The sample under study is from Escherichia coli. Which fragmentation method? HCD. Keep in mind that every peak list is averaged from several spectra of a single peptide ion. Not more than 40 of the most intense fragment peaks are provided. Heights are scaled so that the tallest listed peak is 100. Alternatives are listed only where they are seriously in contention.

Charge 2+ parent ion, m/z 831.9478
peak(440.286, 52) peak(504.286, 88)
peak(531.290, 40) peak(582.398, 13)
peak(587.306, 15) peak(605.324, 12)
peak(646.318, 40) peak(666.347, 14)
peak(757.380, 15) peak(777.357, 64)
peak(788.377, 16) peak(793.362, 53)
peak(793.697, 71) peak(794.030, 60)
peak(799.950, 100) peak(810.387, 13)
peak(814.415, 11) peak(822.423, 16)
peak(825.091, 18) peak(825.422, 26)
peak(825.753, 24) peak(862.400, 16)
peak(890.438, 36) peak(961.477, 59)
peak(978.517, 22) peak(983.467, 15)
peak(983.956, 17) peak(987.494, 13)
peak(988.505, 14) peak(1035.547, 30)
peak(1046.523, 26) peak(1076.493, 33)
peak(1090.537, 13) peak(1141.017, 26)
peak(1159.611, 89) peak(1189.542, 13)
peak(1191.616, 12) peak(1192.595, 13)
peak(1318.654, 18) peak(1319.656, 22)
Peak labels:
440.286: y4-CH4SO
504.286: b4
799.950: parent-CH4SO 2+
862.400: b8
1046.523: b10
1159.611: b11
Hits:
1) RFSLEGGDALIPM[+15.9949]LK, probability 0.90
Mods: oxidation on M13 | Elemental formula: C74H123N19O22S | Bonds covered: 4 of 14 | From protein: 2-oxoglutarate dehydrogenase E1 component (sucA, P0AFG3) | Residues: 226-240 | Taxon: Escherichia coli